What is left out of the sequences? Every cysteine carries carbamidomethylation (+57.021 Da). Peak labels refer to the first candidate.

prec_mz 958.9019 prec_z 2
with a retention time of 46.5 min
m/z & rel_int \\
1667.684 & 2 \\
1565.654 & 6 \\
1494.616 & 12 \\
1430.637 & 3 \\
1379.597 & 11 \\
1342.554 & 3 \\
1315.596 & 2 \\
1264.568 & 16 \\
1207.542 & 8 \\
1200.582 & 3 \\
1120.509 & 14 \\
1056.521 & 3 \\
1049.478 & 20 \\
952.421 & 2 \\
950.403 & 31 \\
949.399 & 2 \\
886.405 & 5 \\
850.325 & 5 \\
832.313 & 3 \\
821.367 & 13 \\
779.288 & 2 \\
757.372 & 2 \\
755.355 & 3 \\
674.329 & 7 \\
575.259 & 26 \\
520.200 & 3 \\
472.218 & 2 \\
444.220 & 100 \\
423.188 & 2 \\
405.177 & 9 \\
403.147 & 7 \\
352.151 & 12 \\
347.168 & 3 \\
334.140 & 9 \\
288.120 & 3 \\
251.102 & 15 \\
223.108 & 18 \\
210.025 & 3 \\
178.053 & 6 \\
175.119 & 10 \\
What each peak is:
m/z 175.12: y_1
m/z 223.11: a_2
m/z 251.10: b_2
m/z 288.12: int TAD
m/z 334.14: b_3-H2O
m/z 347.17: y_3
m/z 352.15: b_3
m/z 403.15: int TADD
m/z 405.18: b_4-H2O
m/z 423.19: b_4
m/z 444.22: y_4
m/z 520.20: b_5-H2O
m/z 575.26: y_5
m/z 674.33: y_6
m/z 779.29: b_8-H2O
m/z 821.37: y_7
m/z 850.33: b_9-H2O
m/z 886.41: y_8-CH4SO
m/z 949.40: b_10-H2O
m/z 950.40: y_8
m/z 1049.48: y_9
m/z 1056.52: y_10-CH4SO
m/z 1120.51: y_10
m/z 1207.54: y_11
m/z 1264.57: y_12
m/z 1315.60: y_13-CH4SO
m/z 1342.55: b_13
m/z 1379.60: y_13
m/z 1494.62: y_14
m/z 1565.65: y_15
Peptide candidates:
1. SYTADDGSAVEM[Oxidation]VMPGDR: 0.99
Formula: C77H121N21O32S2 | Calculated mass: 1915.7928 Da | Precursor mass error: -1.8 ppm | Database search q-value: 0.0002 | Protein match: Elongation factor Tu (tuf, P74227) | Taxon: Synechocystis sp. | Residues whose order the peaks leave open: S1-Y2, G16-D17

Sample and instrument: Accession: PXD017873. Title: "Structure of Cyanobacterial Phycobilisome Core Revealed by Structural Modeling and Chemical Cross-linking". This sample is of Synechocystis sp. PCC 6803 substr. GT-S origin. Conditions of this sample: treatment: BS3 chemical cross-linking. Digestion protease: trypsin. Which instrument? Q Exactive HF.